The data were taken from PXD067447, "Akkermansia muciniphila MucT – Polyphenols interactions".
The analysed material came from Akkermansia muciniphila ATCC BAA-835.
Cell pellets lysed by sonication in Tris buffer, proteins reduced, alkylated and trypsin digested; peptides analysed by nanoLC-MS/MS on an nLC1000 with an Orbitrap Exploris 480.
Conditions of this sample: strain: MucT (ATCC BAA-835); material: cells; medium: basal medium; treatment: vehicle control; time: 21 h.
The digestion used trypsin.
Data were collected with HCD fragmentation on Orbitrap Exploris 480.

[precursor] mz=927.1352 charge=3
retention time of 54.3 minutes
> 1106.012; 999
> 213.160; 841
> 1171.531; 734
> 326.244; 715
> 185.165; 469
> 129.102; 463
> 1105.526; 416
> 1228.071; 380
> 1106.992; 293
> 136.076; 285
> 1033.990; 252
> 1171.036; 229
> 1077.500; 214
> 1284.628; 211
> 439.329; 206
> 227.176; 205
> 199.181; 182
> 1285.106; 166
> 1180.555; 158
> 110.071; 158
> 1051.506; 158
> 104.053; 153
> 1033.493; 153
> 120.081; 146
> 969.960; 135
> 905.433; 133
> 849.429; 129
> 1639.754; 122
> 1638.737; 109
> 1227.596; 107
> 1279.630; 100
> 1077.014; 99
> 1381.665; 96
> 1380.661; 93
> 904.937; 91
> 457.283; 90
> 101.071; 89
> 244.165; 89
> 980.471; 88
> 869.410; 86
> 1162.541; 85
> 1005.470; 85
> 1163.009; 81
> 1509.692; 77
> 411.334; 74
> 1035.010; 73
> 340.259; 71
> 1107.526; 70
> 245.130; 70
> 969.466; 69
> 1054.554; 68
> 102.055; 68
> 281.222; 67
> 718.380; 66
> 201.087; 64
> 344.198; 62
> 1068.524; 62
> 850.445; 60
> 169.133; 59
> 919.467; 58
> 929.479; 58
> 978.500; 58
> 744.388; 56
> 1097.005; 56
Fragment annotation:
  718.380 y6
  849.429 y7 +M
  980.471 y8 +M
  1051.506 y9 +A
  1180.555 y10 +E
  1279.630 y11 +V
  1380.661 y12 +T
  1509.692 y13 +E
  1638.737 y14 +E
  869.410 y15 2+ +V
  904.937 y16 2+ +A
  969.466 y17 2+ +E
  1033.493 y19 2+ +GA
  1077.014 y20 2+ +S
  1105.526 y21 2+ +G
  1171.036 y22 2+ +M
  213.160 b2 +VI
  326.244 b3 +I
  439.329 b4 +L
  129.102 y1-H2O
  1162.541 y10-H2O
  1097.005 y21-NH3 2+
  185.165 a2
  411.334 a4
  199.181 int II-CO
  201.087 int AE
  227.176 int II
  340.259 int IIL
  102.055 imm E
  104.053 imm M
  905.433 y16 2+ iso1
  969.960 y17 2+ iso1
  1033.990 y19 2+ iso1
  1381.665 y12 iso1
  1639.754 y14 iso1
Suggested sequence: VIILMGSGAEAVEETVEAMMTRENAK
Confidence: fairly high, 90%
Modifications: none; Calculated mass: 2778.3602 Da; Order taken from the database: V1-I2, G8-A9, T21-K26